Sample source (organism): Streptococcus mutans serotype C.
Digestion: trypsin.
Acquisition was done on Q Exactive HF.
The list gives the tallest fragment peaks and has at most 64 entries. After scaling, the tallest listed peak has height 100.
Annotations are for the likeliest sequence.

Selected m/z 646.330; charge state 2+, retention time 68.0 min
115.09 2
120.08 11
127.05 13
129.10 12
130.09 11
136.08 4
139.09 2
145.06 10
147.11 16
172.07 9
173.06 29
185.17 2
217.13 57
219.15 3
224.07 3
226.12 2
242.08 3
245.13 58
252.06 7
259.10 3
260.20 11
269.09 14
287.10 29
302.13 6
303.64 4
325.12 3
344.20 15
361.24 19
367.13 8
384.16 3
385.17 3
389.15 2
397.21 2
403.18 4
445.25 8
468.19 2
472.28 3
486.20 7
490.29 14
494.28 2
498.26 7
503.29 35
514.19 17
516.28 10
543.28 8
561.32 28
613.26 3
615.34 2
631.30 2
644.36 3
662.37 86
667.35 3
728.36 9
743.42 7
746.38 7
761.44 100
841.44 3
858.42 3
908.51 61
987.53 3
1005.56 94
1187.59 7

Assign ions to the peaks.
147.11 = y1 +K, 260.20 = y2 +L, 361.24 = y3 +T, 490.29 = y4 +E, 561.32 = y5 +A, 662.37 = y6 +T, 761.44 = y7 +V, 908.51 = y8 +F, 1005.56 = y9 +P, 503.29 = y9²⁺, 173.06 = b2 +DG, 287.10 = b3 +N, 384.16 = b4 +P, 129.10 = y1-H2O, 130.09 = y1-NH3, 472.28 = y4-H2O, 644.36 = y6-H2O, 743.42 = y7-H2O, 494.28 = y9-H2O²⁺, 269.09 = b3-H2O, 367.13 = b4-NH3, 514.19 = b5-NH3, 613.26 = b6-NH3, 145.06 = a2, 259.10 = a3, 172.07 = int(GN), 217.13 = int(PF-CO), 245.13 = int(PF), 302.13 = int(TAE), 344.20 = int(PFV), 403.18 = int(TAET), 445.25 = int(PFVT), 120.08 = immonium F

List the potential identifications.
DGNPFVTAETLK (confidence 99%)

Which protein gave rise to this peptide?
Phosphoenolpyruvate carboxylase (ppc, Q8DV10), residues 252 to 263.